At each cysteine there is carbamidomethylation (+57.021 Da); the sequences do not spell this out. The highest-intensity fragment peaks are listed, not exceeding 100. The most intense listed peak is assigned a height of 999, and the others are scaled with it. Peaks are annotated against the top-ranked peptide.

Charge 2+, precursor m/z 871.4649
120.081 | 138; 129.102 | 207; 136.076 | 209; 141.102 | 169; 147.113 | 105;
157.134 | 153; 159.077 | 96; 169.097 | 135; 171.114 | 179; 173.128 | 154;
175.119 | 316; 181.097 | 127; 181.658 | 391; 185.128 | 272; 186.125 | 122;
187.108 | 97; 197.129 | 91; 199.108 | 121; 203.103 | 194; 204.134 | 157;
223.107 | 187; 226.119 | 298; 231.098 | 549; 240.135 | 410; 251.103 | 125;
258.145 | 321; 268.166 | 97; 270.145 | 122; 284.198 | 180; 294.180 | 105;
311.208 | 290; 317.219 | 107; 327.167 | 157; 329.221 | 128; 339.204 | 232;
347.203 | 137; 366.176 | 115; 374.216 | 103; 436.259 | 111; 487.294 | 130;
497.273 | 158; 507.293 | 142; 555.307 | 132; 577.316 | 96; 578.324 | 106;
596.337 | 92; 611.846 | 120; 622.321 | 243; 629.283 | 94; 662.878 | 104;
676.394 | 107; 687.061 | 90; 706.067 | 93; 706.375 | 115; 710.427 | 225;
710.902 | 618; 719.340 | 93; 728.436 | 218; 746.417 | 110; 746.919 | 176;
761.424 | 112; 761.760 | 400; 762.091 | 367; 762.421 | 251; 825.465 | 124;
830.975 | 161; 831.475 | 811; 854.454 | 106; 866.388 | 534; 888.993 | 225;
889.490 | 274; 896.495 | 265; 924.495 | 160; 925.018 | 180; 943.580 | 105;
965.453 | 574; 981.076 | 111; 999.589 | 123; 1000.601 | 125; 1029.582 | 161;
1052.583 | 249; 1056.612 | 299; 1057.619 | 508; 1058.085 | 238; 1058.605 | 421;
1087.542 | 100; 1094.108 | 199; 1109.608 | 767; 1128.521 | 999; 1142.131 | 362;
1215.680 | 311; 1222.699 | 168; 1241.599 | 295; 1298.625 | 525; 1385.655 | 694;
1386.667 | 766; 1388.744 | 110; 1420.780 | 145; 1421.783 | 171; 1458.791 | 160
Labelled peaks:
Imm-Y	136.076
y1	175.119
a2	223.107
b2	251.103
y11(2+)	555.307
y12(2+)	611.846
y6	710.427
y14(2+)	710.902
y15(2+)	746.417
y15(2+) iso1	746.919
y7	825.465
y8	896.495
y10	1052.583
y11	1109.608
y12	1222.699
y14	1420.780
y14 iso1	1421.783
Best candidate: SYAPTIGGVADHLATLR
Probability: 0.99
Theoretical neutral mass: 1740.9159 Da
Precursor mass error: -0.4 ppm
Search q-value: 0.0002
Source protein: 1-deoxy-D-xylulose-5-phosphate synthase (dxs, P9WNS3)
Species: Mycobacterium tuberculosis
Measured neutral mass: 1740.915 Da
Likely co-fragmented peptide: IAVAGDSAGGTIAAVIAQR/2 at m/z 870.98, with b2 185.128, b3 284.198, y3 374.216, y10 999.589, y11 1056.612

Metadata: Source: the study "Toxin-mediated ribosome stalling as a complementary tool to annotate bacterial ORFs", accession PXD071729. The sample material stems from Mycobacterium tuberculosis H37Rv. Enzyme: trypsin. Spectra were acquired on Orbitrap Eclipse.